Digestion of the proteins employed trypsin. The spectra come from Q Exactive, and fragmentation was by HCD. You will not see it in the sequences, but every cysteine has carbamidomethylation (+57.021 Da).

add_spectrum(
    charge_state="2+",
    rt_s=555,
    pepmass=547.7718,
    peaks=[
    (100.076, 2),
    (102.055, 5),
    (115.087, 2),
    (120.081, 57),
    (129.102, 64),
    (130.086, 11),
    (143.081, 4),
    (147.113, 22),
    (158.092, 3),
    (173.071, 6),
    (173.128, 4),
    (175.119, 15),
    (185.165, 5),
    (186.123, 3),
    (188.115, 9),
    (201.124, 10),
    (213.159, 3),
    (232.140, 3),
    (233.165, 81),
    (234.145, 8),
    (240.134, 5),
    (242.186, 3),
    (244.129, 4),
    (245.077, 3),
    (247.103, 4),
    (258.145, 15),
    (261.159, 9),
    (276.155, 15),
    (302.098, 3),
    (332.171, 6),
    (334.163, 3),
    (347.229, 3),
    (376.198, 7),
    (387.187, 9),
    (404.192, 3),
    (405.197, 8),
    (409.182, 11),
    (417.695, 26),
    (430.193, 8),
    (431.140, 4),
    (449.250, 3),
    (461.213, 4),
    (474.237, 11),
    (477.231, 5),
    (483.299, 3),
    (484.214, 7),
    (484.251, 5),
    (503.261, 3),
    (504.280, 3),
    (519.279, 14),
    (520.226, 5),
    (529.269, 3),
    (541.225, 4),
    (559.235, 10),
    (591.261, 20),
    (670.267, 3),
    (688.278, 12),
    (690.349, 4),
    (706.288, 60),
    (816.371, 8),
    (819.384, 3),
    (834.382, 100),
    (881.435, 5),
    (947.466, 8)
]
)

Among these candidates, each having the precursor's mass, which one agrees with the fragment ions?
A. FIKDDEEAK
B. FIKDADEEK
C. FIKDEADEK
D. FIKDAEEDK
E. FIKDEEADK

Choice B, FIKDADEEK. Totals of matched b and y ions: 9 for A, 14 for B, 11 for C, 10 for D and 9 for E.

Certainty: confident, 99%
Explained peaks:
834.382: y(7)
233.165: a(2)
129.102: y(1)-H2O
706.288: y(6)
120.081: F immonium
417.695: y(7)(2+)
147.113: y(1)
591.261: y(5)
276.155: y(2)
258.145: y(2)-H2O
688.278: y(6)-H2O
130.086: y(1)-NH3
474.237: y(8)(2+)
409.182: y(7)-NH3(2+)
387.187: y(3)-H2O
261.159: b(2)
947.466: y(8)
430.193: internal KDAD
405.197: y(3)
816.371: y(7)-H2O
520.226: y(4)
102.055: E immonium
431.140: internal DADE
690.349: b(6)
244.129: b(4)-NH3(2+)
302.098: internal DAD
245.077: internal DE
819.384: b(7)
242.186: internal IK
504.280: b(4)